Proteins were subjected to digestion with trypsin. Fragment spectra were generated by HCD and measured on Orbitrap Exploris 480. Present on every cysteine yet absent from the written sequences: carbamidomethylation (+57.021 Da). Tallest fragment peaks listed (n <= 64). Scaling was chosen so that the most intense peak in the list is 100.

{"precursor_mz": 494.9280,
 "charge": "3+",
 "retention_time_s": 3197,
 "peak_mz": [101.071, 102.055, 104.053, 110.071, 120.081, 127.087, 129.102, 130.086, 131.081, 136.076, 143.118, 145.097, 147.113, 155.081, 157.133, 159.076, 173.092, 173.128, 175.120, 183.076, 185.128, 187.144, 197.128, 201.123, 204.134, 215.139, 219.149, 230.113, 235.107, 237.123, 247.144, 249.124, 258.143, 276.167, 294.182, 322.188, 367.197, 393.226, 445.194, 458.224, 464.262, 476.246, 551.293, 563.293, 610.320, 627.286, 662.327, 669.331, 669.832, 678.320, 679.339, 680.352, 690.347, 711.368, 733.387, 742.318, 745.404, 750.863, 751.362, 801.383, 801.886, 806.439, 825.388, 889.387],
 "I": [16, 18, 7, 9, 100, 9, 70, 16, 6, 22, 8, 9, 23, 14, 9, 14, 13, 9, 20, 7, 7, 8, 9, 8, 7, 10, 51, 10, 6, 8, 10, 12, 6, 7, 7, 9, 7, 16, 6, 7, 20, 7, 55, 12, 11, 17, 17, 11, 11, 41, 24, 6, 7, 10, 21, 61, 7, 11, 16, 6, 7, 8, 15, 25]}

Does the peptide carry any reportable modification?
No modification to report.

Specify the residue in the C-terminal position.
Arginine, written R.

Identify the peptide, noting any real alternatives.
FKTGALDAQSAAFR [99%]

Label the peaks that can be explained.
- 175.120: y1
- 322.188: y2
- 393.226: y3
- 464.262: y4
- 551.293: y5
- 276.167: b2
- 733.387: b7
- 367.197: b7^2
- 662.327: y6-NH3
- 458.224: b9-NH3^2
- 230.113: internal TGA
- 101.071: Q immonium
- 120.081: F immonium